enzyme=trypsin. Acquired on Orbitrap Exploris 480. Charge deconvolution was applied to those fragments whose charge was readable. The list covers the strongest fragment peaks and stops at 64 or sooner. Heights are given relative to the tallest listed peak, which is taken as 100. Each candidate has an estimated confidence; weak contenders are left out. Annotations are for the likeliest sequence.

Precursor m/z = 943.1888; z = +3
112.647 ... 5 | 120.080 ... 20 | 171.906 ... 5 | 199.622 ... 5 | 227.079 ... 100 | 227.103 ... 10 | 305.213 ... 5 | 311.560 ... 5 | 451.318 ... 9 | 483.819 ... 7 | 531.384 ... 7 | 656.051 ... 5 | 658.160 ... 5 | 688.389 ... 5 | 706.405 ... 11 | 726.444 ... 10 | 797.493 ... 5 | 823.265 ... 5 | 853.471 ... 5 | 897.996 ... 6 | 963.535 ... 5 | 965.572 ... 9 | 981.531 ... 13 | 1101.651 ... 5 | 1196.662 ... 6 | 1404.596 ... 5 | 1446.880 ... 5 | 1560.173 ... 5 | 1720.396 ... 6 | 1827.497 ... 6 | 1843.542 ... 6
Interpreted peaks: 451.318: y1 | 726.444: y3 | 965.572: y6 | 706.405: b5 | 853.471: b6 | 981.531: b7 | 688.389: b5-H2O | 120.080: immonium F | 305.213: whole tag
Potential peptides:
* (+304.21)-AAATSFQITPEVLNDPAAFQK(+304.21)	90%
Calculated mass: 2826.5413 Da
Mass error: +1.2 ppm
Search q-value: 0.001
Precursor neutral mass: 2826.545 Da